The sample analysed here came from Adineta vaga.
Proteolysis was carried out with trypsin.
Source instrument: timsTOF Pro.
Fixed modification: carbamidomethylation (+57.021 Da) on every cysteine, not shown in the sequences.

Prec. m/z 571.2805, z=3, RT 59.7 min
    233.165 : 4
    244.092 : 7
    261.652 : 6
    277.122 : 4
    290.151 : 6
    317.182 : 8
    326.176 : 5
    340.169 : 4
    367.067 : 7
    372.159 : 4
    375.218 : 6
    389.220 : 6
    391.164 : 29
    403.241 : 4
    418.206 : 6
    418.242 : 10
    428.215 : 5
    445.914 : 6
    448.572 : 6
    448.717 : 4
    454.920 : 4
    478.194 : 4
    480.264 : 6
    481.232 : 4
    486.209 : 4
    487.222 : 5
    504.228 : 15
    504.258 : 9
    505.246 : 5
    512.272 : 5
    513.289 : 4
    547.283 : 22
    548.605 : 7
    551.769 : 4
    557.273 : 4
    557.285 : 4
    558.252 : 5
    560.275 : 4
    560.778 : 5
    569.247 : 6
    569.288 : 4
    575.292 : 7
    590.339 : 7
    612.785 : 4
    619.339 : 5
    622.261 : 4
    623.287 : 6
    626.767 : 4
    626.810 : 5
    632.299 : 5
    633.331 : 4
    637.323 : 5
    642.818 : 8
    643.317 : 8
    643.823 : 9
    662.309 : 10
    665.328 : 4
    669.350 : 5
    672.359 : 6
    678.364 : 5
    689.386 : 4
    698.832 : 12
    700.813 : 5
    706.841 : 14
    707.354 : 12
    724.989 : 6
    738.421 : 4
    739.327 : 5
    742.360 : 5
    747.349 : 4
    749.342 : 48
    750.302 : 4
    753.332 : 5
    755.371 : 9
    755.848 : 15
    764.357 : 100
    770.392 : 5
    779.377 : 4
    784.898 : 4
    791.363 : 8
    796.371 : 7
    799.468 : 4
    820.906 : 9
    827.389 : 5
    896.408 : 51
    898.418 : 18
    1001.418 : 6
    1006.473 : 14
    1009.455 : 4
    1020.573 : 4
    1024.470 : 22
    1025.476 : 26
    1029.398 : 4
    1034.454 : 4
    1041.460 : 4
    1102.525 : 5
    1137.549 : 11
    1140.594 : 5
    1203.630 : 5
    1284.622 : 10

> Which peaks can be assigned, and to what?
[(244.09, "internal DQ"), (389.22, "internal QFL"), (391.16, "internal DQF"), (418.24, "y3"), (428.22, "b4"), (448.72, "y7(2+)"), (478.19, "internal QFSD"), (504.23, "y8-NH3(2+)"), (547.28, "y4"), (557.27, "b5-H2O"), (558.25, "b5-NH3"), (560.28, "y9-H2O(2+)"), (560.78, "y9-NH3(2+)"), (569.29, "y9(2+)"), (575.29, "b5"), (642.82, "y10(2+)"), (643.32, "y10(2+) 13C"), (643.82, "y10(2+) 13C2"), (662.31, "y5"), (706.84, "y11(2+)"), (749.34, "y6"), (755.85, "y12-NH3(2+)"), (764.36, "y12(2+)"), (820.91, "y13(2+)"), (896.41, "y7"), (1006.47, "y8-H2O"), (1024.47, "y8"), (1025.48, "y8 13C"), (1137.55, "y9"), (1284.62, "y10")]

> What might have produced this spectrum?
* ALDQFLQFSDERDK, probability 99%